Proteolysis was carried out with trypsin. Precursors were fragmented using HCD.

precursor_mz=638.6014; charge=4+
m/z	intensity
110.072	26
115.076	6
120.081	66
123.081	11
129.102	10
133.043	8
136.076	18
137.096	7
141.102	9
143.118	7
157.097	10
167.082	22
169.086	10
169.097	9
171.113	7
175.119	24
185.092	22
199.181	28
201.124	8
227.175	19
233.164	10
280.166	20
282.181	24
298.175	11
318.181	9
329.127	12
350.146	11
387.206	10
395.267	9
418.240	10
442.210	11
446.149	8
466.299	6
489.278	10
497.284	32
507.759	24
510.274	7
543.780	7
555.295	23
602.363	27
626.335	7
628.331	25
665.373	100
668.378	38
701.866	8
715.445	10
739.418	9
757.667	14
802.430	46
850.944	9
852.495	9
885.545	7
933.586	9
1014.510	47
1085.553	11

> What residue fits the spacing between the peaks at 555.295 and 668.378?
The spacing of 113.083 matches leucine or isoleucine (L/I), whose residue mass is 113.084.

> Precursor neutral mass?
2550.376 Da, where the mass equals 4 times (m/z − 1.00728).

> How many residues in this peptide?
A total of 25 residues.

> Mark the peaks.
imm. H = 110.072, imm. F = 120.081, imm. C(cam) = 133.043, int. PA-28 = 141.102, int. GL-28 = 143.118, int. PS-28 = 157.097, int. PS-18 = 167.082, int. PA = 169.097, int. GL = 171.113, y(1) = 175.119, int. PS = 185.092, a(2) = 199.181, int. SL = 201.124, b(2) = 227.175, int. PSL-18 = 280.166, int. PAI = 282.181, int. PSL = 298.175, int. LFG = 318.181, int. C(cam)PA = 329.127, int. PDH = 350.146, b(3) = 387.206, int. PAIL = 395.267, int. LC(cam)PA = 442.210, int. PAILA = 466.299, y(5) = 497.284, y(10)^2+ = 507.759, b(5) = 555.295, y(13)^2+ = 628.331, y(7) = 665.373, b(6) = 668.378, y(14)^2+ = 701.866, y(8) = 802.430, b(8) = 852.495, y(10) = 1014.510, y(11) = 1085.553

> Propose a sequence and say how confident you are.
{"LLC(cam)PAILAPSLFGLAPDHPAPGPAR": 0.99}